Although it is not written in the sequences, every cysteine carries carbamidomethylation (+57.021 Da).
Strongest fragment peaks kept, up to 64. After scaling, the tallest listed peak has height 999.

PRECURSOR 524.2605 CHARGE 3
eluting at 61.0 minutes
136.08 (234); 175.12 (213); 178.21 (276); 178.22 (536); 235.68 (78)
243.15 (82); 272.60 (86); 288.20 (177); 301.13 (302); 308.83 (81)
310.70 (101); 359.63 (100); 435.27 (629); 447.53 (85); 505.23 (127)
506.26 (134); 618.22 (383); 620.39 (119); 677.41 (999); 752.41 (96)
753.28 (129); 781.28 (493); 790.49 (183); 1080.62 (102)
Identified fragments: {"677.41": "y4", "435.27": "y3", "781.28": "b6", "618.22": "b5", "301.13": "b2", "136.08": "imm. Y", "175.12": "y1", "790.49": "y5", "288.20": "y2", "753.28": "a6"}
Proposed sequence: YHSDDYIK(gg)FLR [very high]
Modifications: a diglycine remnant of ubiquitin on K8 | Molecular formula: C72H103N19O21 | Calculated mass: 1569.7576 Da | Explained intensity: 65% | Cleavages seen: 7 of 10 | Measured neutral mass: 1569.760 Da

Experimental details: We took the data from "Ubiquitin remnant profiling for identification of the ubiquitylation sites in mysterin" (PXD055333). The sample is from Homo sapiens. Conditions of this sample: strain: HEK293T; material: cells; extract: K-ε-GG ubiquitin remnant peptide enrichment. Enzymatic digestion was performed using trypsin. Tandem mass spectra were obtained on Orbitrap Fusion Lumos by means of HCD fragmentation.